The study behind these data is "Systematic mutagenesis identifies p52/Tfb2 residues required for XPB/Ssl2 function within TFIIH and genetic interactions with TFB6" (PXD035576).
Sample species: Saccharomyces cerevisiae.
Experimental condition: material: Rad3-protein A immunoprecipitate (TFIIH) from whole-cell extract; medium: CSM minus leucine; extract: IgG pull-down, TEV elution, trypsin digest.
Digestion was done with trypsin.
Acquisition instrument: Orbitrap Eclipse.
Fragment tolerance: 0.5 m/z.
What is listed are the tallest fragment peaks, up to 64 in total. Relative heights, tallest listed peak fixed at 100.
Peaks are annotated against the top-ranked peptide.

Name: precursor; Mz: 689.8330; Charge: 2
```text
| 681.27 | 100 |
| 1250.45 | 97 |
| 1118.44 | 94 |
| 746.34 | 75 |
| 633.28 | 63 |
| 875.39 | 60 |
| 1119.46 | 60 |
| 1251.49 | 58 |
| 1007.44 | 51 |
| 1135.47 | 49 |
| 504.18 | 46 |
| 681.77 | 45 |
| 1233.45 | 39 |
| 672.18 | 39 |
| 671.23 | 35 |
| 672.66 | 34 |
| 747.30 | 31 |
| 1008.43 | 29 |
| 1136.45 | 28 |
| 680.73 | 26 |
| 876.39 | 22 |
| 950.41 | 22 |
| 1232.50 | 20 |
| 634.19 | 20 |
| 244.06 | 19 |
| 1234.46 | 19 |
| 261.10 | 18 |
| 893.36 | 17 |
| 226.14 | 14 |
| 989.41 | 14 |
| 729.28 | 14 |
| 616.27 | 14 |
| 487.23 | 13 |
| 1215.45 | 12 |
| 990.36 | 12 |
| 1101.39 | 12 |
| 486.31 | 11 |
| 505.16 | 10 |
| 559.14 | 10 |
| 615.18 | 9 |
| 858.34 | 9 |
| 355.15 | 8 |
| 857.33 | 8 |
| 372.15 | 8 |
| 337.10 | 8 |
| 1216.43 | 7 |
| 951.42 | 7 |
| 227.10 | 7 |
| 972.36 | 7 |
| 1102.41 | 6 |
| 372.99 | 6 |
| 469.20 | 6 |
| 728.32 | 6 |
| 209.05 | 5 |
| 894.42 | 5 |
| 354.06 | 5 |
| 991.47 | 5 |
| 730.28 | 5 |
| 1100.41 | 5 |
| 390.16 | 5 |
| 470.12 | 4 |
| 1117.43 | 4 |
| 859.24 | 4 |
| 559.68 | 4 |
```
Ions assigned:
* 226.14 = b2-H2O+
* 244.06 = b2+
* 261.10 = y2+
* 354.06 = b3-H2O+
* 355.15 = b3-NH3+
* 390.16 = y3+
* 469.20 = b5-NH3+
* 487.23 = y4-NH3+
* 504.18 = y4+
* 505.16 = y4+ 13C
* 615.18 = b6-H2O+ or y5-H2O+
* 616.27 = b6-NH3+
* 633.28 = y5+ or b6+
* 681.27 = prec-H2O++
* 681.77 = prec-NH3++
* 729.28 = b7-NH3+ or y6-NH3+
* 746.34 = y6+
* 747.30 = y6+ 13C
* 857.33 = b8-H2O+
* 858.34 = b8-NH3+
* 859.24 = b8-NH3+ 13C
* 875.39 = b8+
* 893.36 = y7+
* 894.42 = y7+ 13C
* 950.41 = y8+
* 951.42 = y8+ 13C
* 972.36 = b9-NH3+
* 989.41 = b9+
* 1007.44 = y9+
* 1008.43 = y9+ 13C
* 1100.41 = b10-H2O+
* 1101.39 = b10-NH3+
* 1102.41 = b10-NH3+ 13C
* 1117.43 = y10-H2O+
* 1118.44 = b10+
* 1119.46 = b10+ 13C
* 1135.47 = y10+
* 1136.45 = y10+ 13C
* 1215.45 = b11-NH3+
* 1216.43 = b11-NH3+ 13C
* 1232.50 = b11+
* 1233.45 = y11-NH3+
* 1234.46 = y11-NH3+ 13C
* 1250.45 = y11+
* 1251.49 = y11+ 13C
Assignment: KDQGGFIENENK [confident]
Modifications: none
Formula: C58H91N17O22
Precursor mass error: -0.7 ppm
Share of listed intensity explained: 82%
Cleavages seen: 10 of 11
Protein match: General transcription and DNA repair factor IIH helicase subunit XPD/RAD3 (RAD3, P06839)
Protein's organism: Saccharomyces cerevisiae
Stretches of unproven order: I7-E8